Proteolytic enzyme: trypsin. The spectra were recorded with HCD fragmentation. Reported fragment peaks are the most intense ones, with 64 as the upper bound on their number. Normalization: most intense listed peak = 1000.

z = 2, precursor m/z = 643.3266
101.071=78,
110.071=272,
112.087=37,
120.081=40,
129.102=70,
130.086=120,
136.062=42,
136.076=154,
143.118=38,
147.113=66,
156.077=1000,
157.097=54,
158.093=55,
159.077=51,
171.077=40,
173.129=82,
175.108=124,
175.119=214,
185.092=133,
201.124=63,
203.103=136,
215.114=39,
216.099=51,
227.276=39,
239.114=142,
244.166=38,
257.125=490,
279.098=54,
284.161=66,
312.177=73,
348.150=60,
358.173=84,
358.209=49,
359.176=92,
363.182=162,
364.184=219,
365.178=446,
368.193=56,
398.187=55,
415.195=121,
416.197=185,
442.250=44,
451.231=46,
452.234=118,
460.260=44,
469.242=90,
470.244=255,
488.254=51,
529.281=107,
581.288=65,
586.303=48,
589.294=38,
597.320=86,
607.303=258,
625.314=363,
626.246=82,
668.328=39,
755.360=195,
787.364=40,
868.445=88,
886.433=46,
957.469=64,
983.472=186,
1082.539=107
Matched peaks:
147.113 → y1
787.364 → y6
886.433 → y7
957.469 → y8
201.124 → b2
129.102 → y1-H2O
130.086 → y1-NH3
173.129 → a2
101.071 → Imm-Q
120.081 → Imm-F
136.076 → Imm-Y
Match: ISQAVDNYTFK
Match confidence: 85%
Elemental formula: C58H88N14O19
Share of listed intensity explained: 10%
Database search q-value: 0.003
Specificity: one end was not made by the enzyme